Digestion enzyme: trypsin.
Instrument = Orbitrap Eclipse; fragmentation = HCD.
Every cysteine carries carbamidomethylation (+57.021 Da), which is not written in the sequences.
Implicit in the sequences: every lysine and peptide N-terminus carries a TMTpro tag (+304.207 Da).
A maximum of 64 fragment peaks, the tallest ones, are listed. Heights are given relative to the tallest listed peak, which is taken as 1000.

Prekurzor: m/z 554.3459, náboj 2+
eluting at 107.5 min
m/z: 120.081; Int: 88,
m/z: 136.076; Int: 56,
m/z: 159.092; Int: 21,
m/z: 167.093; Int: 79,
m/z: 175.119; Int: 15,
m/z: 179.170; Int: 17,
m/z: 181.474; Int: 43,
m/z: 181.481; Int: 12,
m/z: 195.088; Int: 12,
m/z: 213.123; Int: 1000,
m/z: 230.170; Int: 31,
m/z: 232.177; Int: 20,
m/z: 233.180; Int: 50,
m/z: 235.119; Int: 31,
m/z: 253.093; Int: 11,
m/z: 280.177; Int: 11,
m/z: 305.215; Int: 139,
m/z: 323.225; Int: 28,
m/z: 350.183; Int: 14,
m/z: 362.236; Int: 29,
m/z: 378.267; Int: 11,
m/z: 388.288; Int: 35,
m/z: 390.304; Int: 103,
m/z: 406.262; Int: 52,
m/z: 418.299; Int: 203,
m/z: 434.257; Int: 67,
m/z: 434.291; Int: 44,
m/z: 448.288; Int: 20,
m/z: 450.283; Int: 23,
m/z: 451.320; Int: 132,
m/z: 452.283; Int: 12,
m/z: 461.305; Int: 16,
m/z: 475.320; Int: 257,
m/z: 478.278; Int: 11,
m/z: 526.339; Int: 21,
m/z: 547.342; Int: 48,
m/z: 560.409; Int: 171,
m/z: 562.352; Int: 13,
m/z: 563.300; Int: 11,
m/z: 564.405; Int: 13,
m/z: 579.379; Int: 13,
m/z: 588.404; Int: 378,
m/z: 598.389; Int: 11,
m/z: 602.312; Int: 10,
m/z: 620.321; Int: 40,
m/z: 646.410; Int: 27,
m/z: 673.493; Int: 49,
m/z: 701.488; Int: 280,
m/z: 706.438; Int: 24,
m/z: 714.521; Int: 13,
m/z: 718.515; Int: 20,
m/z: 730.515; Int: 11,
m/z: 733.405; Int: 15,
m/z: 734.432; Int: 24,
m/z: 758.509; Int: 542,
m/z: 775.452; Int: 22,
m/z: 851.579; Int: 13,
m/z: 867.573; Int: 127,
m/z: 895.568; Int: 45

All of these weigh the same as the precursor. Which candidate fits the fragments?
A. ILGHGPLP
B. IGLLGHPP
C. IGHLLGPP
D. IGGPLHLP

Result: B, IGLLGHPP.

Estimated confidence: very likely, 95%
Peak annotations: 213.123 = y2, 350.183 = y3, 418.299 = b1, 475.320 = b2, 588.404 = b3, 701.488 = b4, 758.509 = b5, 895.568 = b6, 448.288 = b6++, 390.304 = a1, 560.409 = a3, 673.493 = a4, 730.515 = a5, 867.573 = a6, 167.093 = internal GH-CO, 195.088 = internal GH, 235.119 = internal HP, 305.215 = whole tag